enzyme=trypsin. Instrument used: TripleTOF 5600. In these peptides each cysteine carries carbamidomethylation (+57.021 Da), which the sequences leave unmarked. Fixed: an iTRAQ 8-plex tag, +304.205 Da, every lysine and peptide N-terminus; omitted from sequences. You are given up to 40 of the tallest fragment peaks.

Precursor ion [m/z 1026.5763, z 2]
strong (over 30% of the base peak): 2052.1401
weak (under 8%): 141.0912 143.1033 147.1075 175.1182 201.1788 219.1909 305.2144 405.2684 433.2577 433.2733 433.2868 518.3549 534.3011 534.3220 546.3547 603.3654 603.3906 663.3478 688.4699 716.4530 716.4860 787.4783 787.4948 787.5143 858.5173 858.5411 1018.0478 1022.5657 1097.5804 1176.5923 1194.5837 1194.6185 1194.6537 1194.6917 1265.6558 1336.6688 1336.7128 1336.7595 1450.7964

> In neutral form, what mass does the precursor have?
The neutral mass is 2051.138 Da, from (m/z − 1.00728) × 2.

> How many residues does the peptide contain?
16 residues.

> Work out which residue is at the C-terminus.
The residue is arginine (R).

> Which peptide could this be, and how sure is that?
- QLGLAAPVFSTEPVYR (99%)

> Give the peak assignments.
[(2052.1401, "precursor"), (1194.6185, "y10"), (433.2733, "b1"), (534.3011, "y4"), (546.3547, "b2"), (603.3654, "b3"), (1265.6558, "y11"), (716.4530, "b4"), (858.5411, "b6"), (787.4948, "b5"), (1336.6688, "y12"), (175.1182, "y1"), (405.2684, "a1"), (688.4699, "a4"), (518.3549, "a2"), (1018.0478, "precursor-17(2+)"), (305.2144, "whole tag"), (1097.5804, "y9"), (1176.5923, "y10-18"), (663.3478, "y5")]